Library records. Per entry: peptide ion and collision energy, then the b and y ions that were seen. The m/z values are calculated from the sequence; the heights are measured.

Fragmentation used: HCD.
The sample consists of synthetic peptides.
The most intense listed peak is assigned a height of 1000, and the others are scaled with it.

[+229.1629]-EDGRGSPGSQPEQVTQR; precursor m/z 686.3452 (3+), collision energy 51
[175.1190, 1000] y1
[303.1775, 190] y2
[344.1848, 160] b4^2
[359.2128, 400] b1
[372.6955, 90] b5^2
[404.2252, 240] y3
[416.2115, 130] b6^2
[474.2397, 760] b2
[493.2567, 190] y8^2
[503.2936, 140] y4
[531.2612, 200] b3
[536.7727, 230] y9^2
[600.7939, 370] b10^2
[631.3522, 290] y5
[649.3203, 70] b11^2
[687.3623, 30] b4
[713.8416, 100] b12^2
[744.3838, 40] b5
[760.3948, 130] y6
[763.8871, 30] y14^2
[792.3979, 30] y15^2
[857.4476, 320] y7
[985.5061, 40] y8
[1072.5382, 70] y9
[1129.5596, 40] y10
[1200.5807, 30] b10
[1226.6124, 50] y11

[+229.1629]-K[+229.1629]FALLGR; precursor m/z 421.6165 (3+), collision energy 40
[175.1190, 580] y1
[232.1404, 140] y2
[294.2177, 220] b1^2
[345.2245, 150] y3
[367.7519, 440] b2^2
[403.2704, 1000] b3^2
[458.3085, 160] y4
[459.8125, 340] b4^2
[516.3545, 50] b5^2
[529.3456, 180] y5
[587.4281, 20] b1
[676.4141, 290] y6
[734.4965, 70] b2
[805.5336, 60] b3

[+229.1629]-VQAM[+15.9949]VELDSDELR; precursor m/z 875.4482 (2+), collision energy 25
[175.1190, 167] y1
[288.2030, 500] y2
[329.2386, 500] b1
[417.2456, 500] y3
[457.2972, 333] b2
[619.3046, 1000] y5
[847.4156, 167] y7
[1131.5917, 333] b8

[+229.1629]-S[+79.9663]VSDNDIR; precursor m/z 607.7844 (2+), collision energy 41
[175.1190, 280] y1
[288.2030, 1000] y2
[397.1686, 40] b1
[517.2729, 80] y4
[632.2998, 10] y5
[698.2960, 10] b4
[719.3318, 30] y6
[818.4003, 20] y7
[927.3658, 20] b6

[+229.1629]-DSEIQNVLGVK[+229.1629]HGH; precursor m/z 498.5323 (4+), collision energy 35
[156.0768, 450] y1
[213.0982, 180] y2
[345.1971, 100] b1
[350.1571, 100] y3
[354.2112, 50] y4^2
[403.7454, 40] y5^2
[432.2561, 300] y6^2
[488.7981, 540] y7^2
[538.3323, 130] y8^2
[561.2718, 1000] b3
[595.3538, 240] y9^2
[659.3831, 40] y10^2
[674.3558, 280] b4
[707.4150, 60] y4
[802.4144, 90] b5
[863.5049, 70] y6
[916.4573, 60] b6
[976.5890, 30] y7

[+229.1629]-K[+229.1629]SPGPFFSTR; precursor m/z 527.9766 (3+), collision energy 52
[175.1190, 800] y1
[276.1666, 130] y2
[294.2177, 160] b1^2
[337.7337, 450] b2^2
[363.1987, 110] y3
[386.2601, 30] b3^2
[414.7708, 1000] b4^2
[463.2972, 20] b5^2
[510.2671, 100] y4
[536.8314, 30] b6^2
[587.4281, 90] b1
[657.3355, 80] y5
[754.3882, 50] y6
[811.4097, 40] y7
[828.5344, 40] b4
[908.4625, 60] y8
[995.4945, 20] y9

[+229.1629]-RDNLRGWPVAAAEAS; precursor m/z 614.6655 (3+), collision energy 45
[106.0499, 490] y1
[177.0870, 340] y2
[251.1528, 50] b2^2
[386.2713, 140] b1
[442.7668, 140] b5^2
[471.2776, 100] b6^2
[501.2982, 180] b2
[564.3172, 180] b7^2
[612.8436, 210] b8^2
[615.3412, 100] b3
[662.3778, 750] b9^2
[697.8964, 1000] b10^2
[728.4252, 30] b4
[733.4149, 640] b11^2
[768.9335, 120] b12^2
[833.4548, 80] b13^2
[884.5264, 30] b5